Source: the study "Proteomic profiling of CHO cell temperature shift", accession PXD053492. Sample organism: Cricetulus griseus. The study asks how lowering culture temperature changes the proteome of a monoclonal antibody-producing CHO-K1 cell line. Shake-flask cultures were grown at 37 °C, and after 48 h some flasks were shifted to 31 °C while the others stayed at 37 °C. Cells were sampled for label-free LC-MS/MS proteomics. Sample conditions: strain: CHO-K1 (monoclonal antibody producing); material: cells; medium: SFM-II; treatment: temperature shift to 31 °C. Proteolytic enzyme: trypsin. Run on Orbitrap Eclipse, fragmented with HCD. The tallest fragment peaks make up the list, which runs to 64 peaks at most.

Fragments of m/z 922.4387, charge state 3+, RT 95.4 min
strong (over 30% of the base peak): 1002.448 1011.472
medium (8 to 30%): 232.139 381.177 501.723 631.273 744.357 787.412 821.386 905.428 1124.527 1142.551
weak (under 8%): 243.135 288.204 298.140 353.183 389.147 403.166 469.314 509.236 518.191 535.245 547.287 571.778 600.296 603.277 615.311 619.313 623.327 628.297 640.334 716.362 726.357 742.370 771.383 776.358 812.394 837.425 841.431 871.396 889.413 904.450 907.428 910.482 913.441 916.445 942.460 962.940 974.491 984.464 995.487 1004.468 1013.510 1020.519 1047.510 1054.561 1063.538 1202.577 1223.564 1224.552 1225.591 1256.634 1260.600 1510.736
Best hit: LLDC[+57.0215]LEPPGEPGPSTSIPENDTVDGR
Confidence: 0.90
Elemental formula: C116H185N31O45S | Theoretical neutral mass: 2764.2862 Da | Intensity explained: 60% | Backbone bonds with an ion: 10 of 25 | Order not fixed by the main ion series: L1-L5, P8-G9, P11-T15, S16-I17, P18-E19, N20-D21, T22-D24, G25-R26
Annotation:
- 1002.45: y9
- 1011.47: y20++
- 1124.53: b10
- 744.36: b6
- 501.72: y9++
- 381.18: int(EPPG)
- 821.39: y16++
- 232.14: y2
- 547.29: y5
- 518.19: int(DC[+57.0215]LE)
- 962.94: y19++
- 812.39: y16-H2O++
- 776.36: y7
- 1202.58: y11
- 243.14: int(LE)
- 615.31: b5
- 995.49: b9
- 389.15: int(LDC[+57.0215])
- 1260.60: b12-H2O
- 716.36: a6
- 403.17: int(C[+57.0215]LE)
- 726.36: b6-H2O